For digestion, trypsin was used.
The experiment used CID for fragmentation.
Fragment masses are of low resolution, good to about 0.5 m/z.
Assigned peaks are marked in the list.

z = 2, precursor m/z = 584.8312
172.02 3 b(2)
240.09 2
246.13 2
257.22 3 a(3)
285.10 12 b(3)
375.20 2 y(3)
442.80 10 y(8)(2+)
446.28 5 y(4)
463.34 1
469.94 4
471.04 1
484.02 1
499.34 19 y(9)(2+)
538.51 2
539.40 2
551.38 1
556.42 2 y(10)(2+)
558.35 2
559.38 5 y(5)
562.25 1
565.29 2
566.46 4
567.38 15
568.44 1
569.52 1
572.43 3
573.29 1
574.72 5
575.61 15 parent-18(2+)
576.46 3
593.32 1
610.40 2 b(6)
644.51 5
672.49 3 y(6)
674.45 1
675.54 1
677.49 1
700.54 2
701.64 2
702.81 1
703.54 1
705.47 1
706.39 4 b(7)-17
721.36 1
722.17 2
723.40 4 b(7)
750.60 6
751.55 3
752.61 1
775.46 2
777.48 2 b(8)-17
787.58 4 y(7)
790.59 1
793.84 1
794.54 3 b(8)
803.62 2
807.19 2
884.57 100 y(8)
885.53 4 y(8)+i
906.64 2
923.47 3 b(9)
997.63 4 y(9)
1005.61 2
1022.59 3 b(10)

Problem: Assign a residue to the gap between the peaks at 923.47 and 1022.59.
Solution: Peak-to-peak difference 99.12; matches valine (V), residue mass 99.07.

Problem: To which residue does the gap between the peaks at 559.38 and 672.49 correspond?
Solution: The gap amounts to 113.11; the matching residue is leucine or isoleucine (L/I) at residue mass 113.08.

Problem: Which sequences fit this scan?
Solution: GNLPDILAEVK (99%)